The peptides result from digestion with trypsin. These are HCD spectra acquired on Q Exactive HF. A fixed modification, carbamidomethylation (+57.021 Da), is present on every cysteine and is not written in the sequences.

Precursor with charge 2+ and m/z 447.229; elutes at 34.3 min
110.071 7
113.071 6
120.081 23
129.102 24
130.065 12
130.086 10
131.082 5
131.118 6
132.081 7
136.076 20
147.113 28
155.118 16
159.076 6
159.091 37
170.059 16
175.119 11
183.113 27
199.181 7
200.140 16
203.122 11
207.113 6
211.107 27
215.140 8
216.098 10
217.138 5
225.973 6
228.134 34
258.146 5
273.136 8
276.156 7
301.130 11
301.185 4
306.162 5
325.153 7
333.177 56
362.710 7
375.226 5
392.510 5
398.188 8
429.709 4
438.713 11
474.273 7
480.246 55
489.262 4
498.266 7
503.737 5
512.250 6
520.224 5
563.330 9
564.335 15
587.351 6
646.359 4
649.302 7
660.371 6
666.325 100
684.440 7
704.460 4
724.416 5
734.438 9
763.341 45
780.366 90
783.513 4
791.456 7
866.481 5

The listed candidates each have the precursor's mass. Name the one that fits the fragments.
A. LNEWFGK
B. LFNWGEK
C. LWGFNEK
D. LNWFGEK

Answer: D
b and y ions that find a matching peak: 4 for A, 4 for B, 3 for C and 7 for D.

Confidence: 99%
Labelled peaks: 120.081 (immonium F), 129.102 (y1-H2O), 130.086 (y1-NH3), 147.113 (y1), 159.091 (immonium W), 200.140 (a2), 211.107 (b2-NH3), 228.134 (b2), 258.146 (y2-H2O), 273.136 (int(NW-CO)), 276.156 (y2), 301.130 (int(NW)), 325.153 (y5-NH3 2+), 333.177 (y3), 438.713 (precursor-NH3 2+), 480.246 (y4), 649.302 (y5-NH3), 666.325 (y5), 763.341 (y6-NH3), 780.366 (y6)